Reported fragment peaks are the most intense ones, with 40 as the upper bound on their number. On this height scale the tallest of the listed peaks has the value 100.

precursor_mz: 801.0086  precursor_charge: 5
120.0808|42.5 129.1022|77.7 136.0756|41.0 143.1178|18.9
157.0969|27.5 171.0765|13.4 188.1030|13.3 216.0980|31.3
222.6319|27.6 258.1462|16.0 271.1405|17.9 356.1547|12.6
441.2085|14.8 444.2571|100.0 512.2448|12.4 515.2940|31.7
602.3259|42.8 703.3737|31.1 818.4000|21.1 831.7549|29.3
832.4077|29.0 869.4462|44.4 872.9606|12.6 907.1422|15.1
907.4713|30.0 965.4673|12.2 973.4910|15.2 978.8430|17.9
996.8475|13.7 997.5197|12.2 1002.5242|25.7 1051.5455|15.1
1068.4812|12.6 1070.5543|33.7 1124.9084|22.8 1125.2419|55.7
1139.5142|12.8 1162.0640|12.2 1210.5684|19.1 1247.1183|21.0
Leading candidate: GVNTSAVYGFANTLLGILEHERPTHIAACFDTSAPTAR, 99%
Monoisotopic mass: 3999.9901 Da
Precursor error: +4.1 ppm
Intensity explained: 88%
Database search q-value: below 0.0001
Organism: Akkermansia muciniphila
Measured neutral mass: 4000.007 Da
Residues the ladder does not order: G1-V2, T4-V7, N12-T13, G16-I17, L18-I26, P35-R38
Annotated peaks: immonium F = 120.0808 | a2 = 129.1022 | immonium Y = 136.0756 | b2 = 157.0969 | int. NT-CO = 188.1030 | int. NT = 216.0980 | y4++ = 222.6319 | y5++ = 258.1462 | b3 = 271.1405 | b5-H2O = 441.2085 | y4 = 444.2571 | b6-H2O = 512.2448 | y5 = 515.2940 | y6 = 602.3259 | y7 = 703.3737 | y8 = 818.4000 | y23+++ = 831.7549 | y24+++ = 869.4462 | y25+++ = 907.1422 | y25+++ 13C = 907.4713 | y9 = 965.4673 | y27+++ = 978.8430 | y28+++ = 1002.5242 | y29+++ = 1051.5455 | y10 = 1068.4812 | y30+++ = 1070.5543 | y31+++ = 1124.9084 | y31+++ 13C = 1125.2419 | y11 = 1139.5142 | y21++ = 1162.0640 | y12 = 1210.5684 | y23++ = 1247.1183

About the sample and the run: Taxon: Akkermansia muciniphila ATCC BAA-835. Experimental condition: strain: MucT (ATCC BAA-835); material: cells; medium: basal medium; treatment: vehicle control; time: 21 h. Protease: trypsin. Acquired on Orbitrap Exploris 480 with HCD.